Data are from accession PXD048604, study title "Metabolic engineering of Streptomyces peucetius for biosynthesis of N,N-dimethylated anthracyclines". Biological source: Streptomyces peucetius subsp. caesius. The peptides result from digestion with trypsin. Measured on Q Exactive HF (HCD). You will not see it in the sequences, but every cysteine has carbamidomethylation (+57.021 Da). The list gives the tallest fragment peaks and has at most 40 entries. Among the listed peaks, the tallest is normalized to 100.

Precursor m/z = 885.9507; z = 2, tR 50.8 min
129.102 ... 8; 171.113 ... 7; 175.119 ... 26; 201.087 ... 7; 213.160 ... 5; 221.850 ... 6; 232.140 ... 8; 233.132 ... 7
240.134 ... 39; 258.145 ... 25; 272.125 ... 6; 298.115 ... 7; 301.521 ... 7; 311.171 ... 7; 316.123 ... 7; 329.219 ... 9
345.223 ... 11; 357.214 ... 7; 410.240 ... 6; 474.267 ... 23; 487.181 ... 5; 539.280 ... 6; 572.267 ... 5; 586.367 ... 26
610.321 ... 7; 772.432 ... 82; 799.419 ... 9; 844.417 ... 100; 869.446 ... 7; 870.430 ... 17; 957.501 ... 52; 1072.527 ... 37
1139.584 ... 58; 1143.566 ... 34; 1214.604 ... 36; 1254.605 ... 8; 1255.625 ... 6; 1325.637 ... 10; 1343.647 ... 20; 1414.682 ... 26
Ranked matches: {"GSLVAEAADLPSADELGR": "high"}
Modifications: none | Chemical formula: C74H123N21O29 | Precursor error: +4.1 ppm | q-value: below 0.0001 | Measured neutral mass: 1769.887 Da | Order not fixed by the main ion series: G1-L3, P11-D14
Explained peaks: 175.119 is y(1); 232.140 is y(2); 345.223 is y(3); 474.267 is y(4); 844.417 is y(8); 957.501 is y(9); 1072.527 is y(10); 1143.566 is y(11); 1214.604 is y(12); 1343.647 is y(13); 1414.682 is y(14); 258.145 is b(3); 357.214 is b(4); 572.267 is y(5)-NH3; 1325.637 is y(13)-H2O; 240.134 is b(3)-H2O; 410.240 is b(5)-H2O; 539.280 is b(6)-H2O; 610.321 is b(7)-H2O; 329.219 is a(4); 171.113 is int(VA); 201.087 is int(AE); 213.160 is int(LV); 272.125 is int(AEA)